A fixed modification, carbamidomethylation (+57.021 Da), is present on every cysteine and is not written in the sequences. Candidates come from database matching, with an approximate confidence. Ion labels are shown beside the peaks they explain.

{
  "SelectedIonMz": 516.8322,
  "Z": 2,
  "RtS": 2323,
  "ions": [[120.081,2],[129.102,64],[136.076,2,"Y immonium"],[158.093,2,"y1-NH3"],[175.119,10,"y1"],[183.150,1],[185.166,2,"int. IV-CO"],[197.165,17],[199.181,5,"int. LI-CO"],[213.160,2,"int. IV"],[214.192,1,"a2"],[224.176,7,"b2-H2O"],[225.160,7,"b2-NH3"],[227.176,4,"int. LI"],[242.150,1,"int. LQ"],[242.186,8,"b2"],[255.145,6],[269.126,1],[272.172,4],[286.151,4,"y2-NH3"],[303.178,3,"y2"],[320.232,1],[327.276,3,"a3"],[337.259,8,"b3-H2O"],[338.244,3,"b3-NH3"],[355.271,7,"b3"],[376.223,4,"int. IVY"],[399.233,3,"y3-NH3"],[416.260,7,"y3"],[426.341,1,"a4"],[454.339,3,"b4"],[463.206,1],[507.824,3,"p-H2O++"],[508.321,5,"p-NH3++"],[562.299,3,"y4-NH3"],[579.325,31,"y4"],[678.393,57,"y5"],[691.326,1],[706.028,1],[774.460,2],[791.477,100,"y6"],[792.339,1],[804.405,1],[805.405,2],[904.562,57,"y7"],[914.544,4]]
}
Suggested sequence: KLIVYLQR
Posterior probability: 99%
Mods: none; Monoisotopic mass: 1031.6492 Da; Precursor error: +0.7 ppm; Bond coverage: 7 of 7; Protein: Thiamine-triphosphatase (THTPA, Q9BU02); Location: 193-200; Species: Homo sapiens; Observed mass: 1031.650 Da; Order not fixed by the main ion series: none

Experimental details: In terms of species, the sample is from Homo sapiens. The fragments were produced by HCD.